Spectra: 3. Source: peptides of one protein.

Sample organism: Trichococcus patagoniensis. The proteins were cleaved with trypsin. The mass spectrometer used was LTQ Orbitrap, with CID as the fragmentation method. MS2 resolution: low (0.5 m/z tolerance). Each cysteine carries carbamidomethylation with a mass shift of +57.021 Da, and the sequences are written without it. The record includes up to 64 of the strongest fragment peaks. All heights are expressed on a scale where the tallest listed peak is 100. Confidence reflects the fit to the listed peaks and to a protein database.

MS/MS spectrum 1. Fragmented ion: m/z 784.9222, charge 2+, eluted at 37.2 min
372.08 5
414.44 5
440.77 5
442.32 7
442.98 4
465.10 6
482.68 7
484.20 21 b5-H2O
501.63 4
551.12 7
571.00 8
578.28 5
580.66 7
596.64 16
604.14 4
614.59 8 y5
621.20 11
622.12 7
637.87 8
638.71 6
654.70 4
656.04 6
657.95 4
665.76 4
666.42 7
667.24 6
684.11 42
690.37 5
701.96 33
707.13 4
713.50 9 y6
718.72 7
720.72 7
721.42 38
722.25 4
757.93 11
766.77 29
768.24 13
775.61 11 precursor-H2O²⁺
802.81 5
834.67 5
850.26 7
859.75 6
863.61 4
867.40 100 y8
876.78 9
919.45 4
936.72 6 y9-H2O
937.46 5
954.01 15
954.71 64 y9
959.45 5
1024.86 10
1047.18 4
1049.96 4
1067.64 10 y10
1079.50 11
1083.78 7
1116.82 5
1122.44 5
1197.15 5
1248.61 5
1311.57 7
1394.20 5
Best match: EAGDELSPGVNLLVR
Confidence: 0.99

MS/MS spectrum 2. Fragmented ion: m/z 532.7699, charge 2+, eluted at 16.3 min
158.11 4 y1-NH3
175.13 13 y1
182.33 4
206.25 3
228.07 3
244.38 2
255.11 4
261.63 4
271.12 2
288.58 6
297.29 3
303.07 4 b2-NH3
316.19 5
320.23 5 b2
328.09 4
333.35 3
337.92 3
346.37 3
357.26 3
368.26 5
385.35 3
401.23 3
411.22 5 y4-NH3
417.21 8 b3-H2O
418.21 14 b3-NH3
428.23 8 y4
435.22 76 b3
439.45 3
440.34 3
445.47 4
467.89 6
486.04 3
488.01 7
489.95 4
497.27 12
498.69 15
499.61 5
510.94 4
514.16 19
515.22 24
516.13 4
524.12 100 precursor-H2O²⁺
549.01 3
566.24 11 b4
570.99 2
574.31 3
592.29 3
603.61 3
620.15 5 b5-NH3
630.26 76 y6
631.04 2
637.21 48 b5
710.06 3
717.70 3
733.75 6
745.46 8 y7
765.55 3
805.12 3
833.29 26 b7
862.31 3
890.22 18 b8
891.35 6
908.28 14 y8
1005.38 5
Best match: RYDMAPVGR
Confidence: 0.99

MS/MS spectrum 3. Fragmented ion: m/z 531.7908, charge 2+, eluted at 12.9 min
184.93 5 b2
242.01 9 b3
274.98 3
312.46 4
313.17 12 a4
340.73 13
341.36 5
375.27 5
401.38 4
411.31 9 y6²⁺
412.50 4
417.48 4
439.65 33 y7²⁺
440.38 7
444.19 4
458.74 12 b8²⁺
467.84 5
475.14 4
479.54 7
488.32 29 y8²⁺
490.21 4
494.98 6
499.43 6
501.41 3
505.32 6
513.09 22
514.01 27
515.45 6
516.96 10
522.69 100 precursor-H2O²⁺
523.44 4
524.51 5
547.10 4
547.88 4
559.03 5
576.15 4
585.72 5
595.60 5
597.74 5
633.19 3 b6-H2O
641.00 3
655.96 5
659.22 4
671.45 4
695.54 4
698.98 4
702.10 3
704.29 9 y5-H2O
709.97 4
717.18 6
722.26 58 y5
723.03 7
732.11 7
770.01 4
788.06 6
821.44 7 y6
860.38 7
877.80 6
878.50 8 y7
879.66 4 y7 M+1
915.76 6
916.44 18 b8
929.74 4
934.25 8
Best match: SPGVYFHKK
Confidence: 0.99

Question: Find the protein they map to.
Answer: DNA-directed RNA polymerase subunit beta (rpoB, A0A2T5IJE2).

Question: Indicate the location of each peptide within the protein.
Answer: SPGVYFHKK (141-149), RYDMAPVGR (269-277), EAGDELSPGVNLLVR (892-906).

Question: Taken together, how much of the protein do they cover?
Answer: They cover 33 of 1175 residues (3%).